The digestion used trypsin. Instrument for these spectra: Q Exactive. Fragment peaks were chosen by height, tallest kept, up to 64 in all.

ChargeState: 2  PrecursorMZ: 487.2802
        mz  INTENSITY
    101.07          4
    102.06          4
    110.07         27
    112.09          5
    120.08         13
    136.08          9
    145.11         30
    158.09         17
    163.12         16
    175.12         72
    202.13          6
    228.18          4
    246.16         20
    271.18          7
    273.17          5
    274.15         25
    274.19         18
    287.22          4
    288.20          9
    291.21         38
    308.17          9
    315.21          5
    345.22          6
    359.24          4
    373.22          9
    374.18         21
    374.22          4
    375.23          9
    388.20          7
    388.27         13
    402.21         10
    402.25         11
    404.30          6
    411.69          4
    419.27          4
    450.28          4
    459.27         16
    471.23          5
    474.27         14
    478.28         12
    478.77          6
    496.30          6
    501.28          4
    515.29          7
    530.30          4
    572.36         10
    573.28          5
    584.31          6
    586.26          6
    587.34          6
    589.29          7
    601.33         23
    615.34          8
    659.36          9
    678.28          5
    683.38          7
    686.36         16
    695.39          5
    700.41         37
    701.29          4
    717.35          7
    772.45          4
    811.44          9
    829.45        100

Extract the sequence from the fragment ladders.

The precursor m/z of 487.2802 at charge 2+ translates to a neutral mass of 972.546 Da.

y ions, from the C-terminus, starting at water plus a proton (19.018):
y1 175.12: +156.10 = R
y2 288.20: +113.08 = L/I
y3 402.25: +114.05 = N
y4 459.27: +57.02 = G
y5 572.36: +113.09 = L/I
y6 700.41: +128.05 = Q
MH+ - last y ion: 273.14 = E with the terminal +144.10

Reading from the N-terminal end, the b series starts at a proton (1.007):
b1 274.15: +273.14 = E with the terminal +144.10
b2 402.21: +128.06 = Q
b3 515.29: +113.08 = L/I
b5 686.36: +171.07 = possibly G + N (order not shown)
Going from the last b ion to the whole peptide (MH+ minus water): 269.18 = possibly L/I + R (order not shown)

The matched peptide reads (itraq4)-EQLGNLR and has a calculated mass of 972.547 Da. The masses do not tell L from I, so that choice is not read from the ladders.

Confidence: 99%
Identified fragments: 101.07 (imm(Q)) | 102.06 (imm(E)) | 112.09 (imm(R-NH3)) | 145.11 (intact tag) | 158.09 (y1-NH3) | 175.12 (y1) | 246.16 (a1) | 271.18 (y2-NH3) | 274.15 (b1) | 288.20 (y2) | 374.22 (a2) | 402.21 (b2) | 402.25 (y3) | 459.27 (y4) | 478.28 (precursor-H2O 2+) | 478.77 (precursor-NH3 2+) | 515.29 (b3) | 572.36 (y5) | 683.38 (y6-NH3) | 686.36 (b5) | 700.41 (y6)